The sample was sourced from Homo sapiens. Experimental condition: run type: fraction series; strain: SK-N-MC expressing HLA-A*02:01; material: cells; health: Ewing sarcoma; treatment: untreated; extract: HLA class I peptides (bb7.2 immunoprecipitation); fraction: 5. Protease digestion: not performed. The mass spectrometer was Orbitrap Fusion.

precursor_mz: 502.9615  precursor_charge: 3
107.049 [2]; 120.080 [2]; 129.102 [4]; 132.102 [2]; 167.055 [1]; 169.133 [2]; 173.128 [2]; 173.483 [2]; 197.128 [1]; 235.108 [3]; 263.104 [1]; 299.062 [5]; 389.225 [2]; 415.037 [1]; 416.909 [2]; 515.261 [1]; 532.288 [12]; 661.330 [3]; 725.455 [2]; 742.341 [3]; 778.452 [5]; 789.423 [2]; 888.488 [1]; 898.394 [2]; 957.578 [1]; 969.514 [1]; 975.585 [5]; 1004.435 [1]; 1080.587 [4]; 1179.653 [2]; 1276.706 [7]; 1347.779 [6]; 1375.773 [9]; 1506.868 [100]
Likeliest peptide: RLFDEKYKPVVL 0.99
Error: +1.4 ppm
Bond coverage: 6 of 11
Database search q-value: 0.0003
From protein: Mitochondrial import inner membrane translocase subunit Tim29 (TIMM29, Q9BSF4)
Position in protein: 211-222
Organism: Homo sapiens
Observed mass: 1505.863 Da
Stretches of unproven order: R1-D4, Y7-K8, P9-V10
Fragment annotation:
120.080 imm(F)
132.102 y1
515.261 b4-NH3
532.288 b4
661.330 b5
789.423 b6
957.578 y8-H2O
975.585 y8
1080.587 b8
1276.706 b10
1347.779 a11
1375.773 b11
1506.868 p